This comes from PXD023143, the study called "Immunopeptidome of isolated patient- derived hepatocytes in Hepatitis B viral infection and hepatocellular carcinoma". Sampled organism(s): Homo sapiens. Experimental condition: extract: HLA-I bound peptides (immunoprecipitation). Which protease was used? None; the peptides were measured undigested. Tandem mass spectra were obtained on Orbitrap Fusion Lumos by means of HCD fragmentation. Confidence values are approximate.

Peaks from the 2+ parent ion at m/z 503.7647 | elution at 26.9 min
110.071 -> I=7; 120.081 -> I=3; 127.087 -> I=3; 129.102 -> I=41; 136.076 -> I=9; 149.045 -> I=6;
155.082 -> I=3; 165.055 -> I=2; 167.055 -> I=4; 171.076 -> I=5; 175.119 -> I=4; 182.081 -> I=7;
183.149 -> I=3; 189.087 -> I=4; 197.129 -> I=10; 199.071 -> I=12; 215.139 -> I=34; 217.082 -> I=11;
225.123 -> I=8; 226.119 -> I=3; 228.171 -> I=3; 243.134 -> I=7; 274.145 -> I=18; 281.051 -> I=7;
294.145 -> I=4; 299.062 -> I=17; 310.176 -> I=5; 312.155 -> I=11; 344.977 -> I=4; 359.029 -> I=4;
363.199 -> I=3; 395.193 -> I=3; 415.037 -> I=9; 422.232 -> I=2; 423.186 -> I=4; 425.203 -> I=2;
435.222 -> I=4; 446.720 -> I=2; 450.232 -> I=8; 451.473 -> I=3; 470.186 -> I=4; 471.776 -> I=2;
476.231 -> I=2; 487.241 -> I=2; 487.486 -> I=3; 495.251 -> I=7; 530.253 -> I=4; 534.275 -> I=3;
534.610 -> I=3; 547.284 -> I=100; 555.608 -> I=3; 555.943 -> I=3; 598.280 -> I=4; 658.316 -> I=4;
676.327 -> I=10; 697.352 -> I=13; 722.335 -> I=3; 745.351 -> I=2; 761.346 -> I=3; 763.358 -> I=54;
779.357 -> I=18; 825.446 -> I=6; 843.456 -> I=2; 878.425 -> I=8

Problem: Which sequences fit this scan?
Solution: {"KVGPEADKY": "99%"}

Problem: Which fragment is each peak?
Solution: 136.076: imm. Y | 182.081: y1 | 228.171: b2 | 310.176: y2 | 425.203: y3 | 495.251: precursor-NH3²⁺ | 697.352: b7 | 722.335: y6 | 761.346: y7-H2O | 779.357: y7 | 825.446: b8 | 878.425: y8
Likely interfering peptide: ELSEPSSTR (2+), giving 175.119: y1 | 243.134: b2 | 363.199: y3 | 450.232: y4 | 547.284: y5 | 676.327: y6 | 763.358: y7